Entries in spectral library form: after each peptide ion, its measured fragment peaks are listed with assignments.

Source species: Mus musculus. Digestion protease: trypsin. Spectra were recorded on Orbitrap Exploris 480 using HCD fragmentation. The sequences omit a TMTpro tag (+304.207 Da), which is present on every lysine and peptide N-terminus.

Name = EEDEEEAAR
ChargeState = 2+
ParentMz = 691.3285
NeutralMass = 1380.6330
|m/z|Intensity|Ion|
|:-:|:-:|:-:|
|138.056|23||
|158.093|7|y1-NH3|
|162.077|8||
|175.120|63|y1|
|186.077|12||
|229.131|13|y2-NH3|
|230.172|8||
|259.094|7|int(EE)|
|300.169|6|y3-NH3|
|317.195|31|y3|
|379.147|7||
|380.149|8||
|396.154|7||
|397.157|15||
|433.249|8||
|434.260|9|b1|
|441.335|8||
|446.240|23|y4|
|563.305|7|b2|
|575.281|20|y5|
|673.324|7||
|678.331|19|b3|
|704.325|57|y6|
|807.374|20|b4|
|819.354|16|y7|
|936.419|25|b5|
|948.398|17|y8|
|1065.462|16|b6|
|1136.500|10|b7|
|1150.479|6||
|1203.488|25||
|1207.505|14||
|1208.505|16||
|1219.516|20||
|1220.513|90||
|1221.512|100||
|1224.523|60||
|1225.524|65||
|1248.511|8||
|1250.511|8||
Conf.: confident, 99%

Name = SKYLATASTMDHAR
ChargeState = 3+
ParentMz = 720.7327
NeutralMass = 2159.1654
|m/z|Intensity|Ion|
|:-:|:-:|:-:|
|175.120|45|y1|
|230.172|11||
|233.182|7||
|305.216|8|tag ion|
|366.191|7|y3-NH3|
|383.217|100|y3|
|404.285|6||
|480.316|7||
|494.313|14|b3^2|
|498.245|6|y4|
|550.855|13|b4^2|
|556.287|16||
|586.374|12|b5^2|
|599.690|10||
|600.024|67||
|636.899|8|b6^2|
|649.895|7||
|817.368|11|y7|
|818.965|18||
|819.465|25||
|820.969|15||
|821.973|22||
|888.406|13|y8|
|889.492|16|b11^2|
|965.009|6||
|989.454|16|y9|
|991.519|7||
|994.025|6||
|999.533|11||
|1000.031|39||
|1000.529|57||
|1060.489|22|y10|
|1173.573|12|y11|
|1336.642|11|y12|
|1487.822|6||
|1822.892|7||
|1835.922|8||
|1837.914|15||
|1839.911|28||
|1851.949|13||
Conf.: confident, 99%

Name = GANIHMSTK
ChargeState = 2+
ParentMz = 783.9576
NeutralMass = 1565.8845
|m/z|Intensity|Ion|
|:-:|:-:|:-:|
|172.073|12||
|226.561|12||
|229.169|13||
|230.172|48||
|232.178|13||
|233.182|18||
|248.196|23||
|305.216|30|tag ion|
|362.238|14|b1|
|402.283|22||
|405.280|13|a2|
|417.300|24||
|433.276|23|b2|
|451.323|35|y1|
|530.383|13||
|547.320|87|b3|
|552.371|40|y2|
|632.408|39|a4|
|639.403|70|y3|
|660.404|87|b4|
|756.545|13||
|762.979|20||
|769.471|31|a5|
|770.444|71|y4|
|797.464|100|b5|
|907.506|74|y5|
|928.503|46|b6|
|1015.541|22|b7|
|1020.590|24|y6|
|1116.585|12|b8|
|1337.735|12||
|1363.812|13||
|1391.761|11||
|1393.765|11||
|1394.757|13||
|1405.769|74||
|1406.764|78||
|1409.771|42||
|1410.777|48||
|1411.784|83||
Conf.: confident, 99%

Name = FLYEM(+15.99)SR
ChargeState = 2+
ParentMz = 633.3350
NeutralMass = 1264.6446
|m/z|Intensity|Ion|
|:-:|:-:|:-:|
|136.077|14|immonium Y|
|158.094|12|y1-NH3|
|175.120|32|y1|
|230.172|9||
|245.126|9|y2-NH3|
|262.153|11|y2|
|270.122|6||
|305.216|10|tag ion|
|335.227|34||
|345.190|12|y3-CH4SO|
|348.132|4||
|373.185|5||
|388.291|5||
|424.292|8|a1|
|441.359|7||
|451.323|6||
|452.286|16|b1|
|548.377|5||
|558.317|12||
|565.371|20|b2|
|601.335|100|precursor-CH4SO^2|
|700.442|8|a3|
|728.436|14|b3|
|750.384|6|y6-CH4SO|
|787.437|12||
|829.485|7|a4|
|857.479|14|b4|
|1001.569|5||
|1023.496|12||
|1039.527|23||
|1040.525|73||
|1041.525|90||
|1044.535|24||
|1045.538|25||
|1046.543|25||
|1047.543|27||
|1068.519|6||
|1104.525|7||
|1105.524|8||
|1141.709|5||
Conf.: confident, 99%